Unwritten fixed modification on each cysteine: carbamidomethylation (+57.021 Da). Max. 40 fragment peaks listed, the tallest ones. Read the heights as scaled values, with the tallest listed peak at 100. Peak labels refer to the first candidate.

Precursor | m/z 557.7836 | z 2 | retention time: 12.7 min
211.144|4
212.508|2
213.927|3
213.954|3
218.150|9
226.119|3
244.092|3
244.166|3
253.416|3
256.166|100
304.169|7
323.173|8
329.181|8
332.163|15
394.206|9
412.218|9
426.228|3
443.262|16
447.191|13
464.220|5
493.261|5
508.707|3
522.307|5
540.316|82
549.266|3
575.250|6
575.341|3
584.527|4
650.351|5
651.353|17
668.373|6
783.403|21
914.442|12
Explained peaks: y2+ = 218.150, y4+ = 443.262, y5+ = 540.316, y6+ = 668.373, y7+ = 783.403, y8+ = 914.442, b2+ = 332.163, b3+ = 447.191, b4+ = 575.250, y3-NH3+ = 329.181, y6-NH3+ = 651.353, a2+ = 304.169, precursor-NH3++ = 549.266, int(QP) = 226.119, int(DQ) = 244.092, int(QPP) = 323.173, int(PPQA) = 394.206
Hits:
1) K(lac)MDQPPQAK [0.75]
Neutral mass: 1113.553 Da

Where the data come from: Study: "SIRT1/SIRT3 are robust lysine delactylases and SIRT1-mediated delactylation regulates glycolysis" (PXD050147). The sample was taken from Homo sapiens. Digestion was done with trypsin. Which instrument and fragmentation? Q Exactive HF and HCD.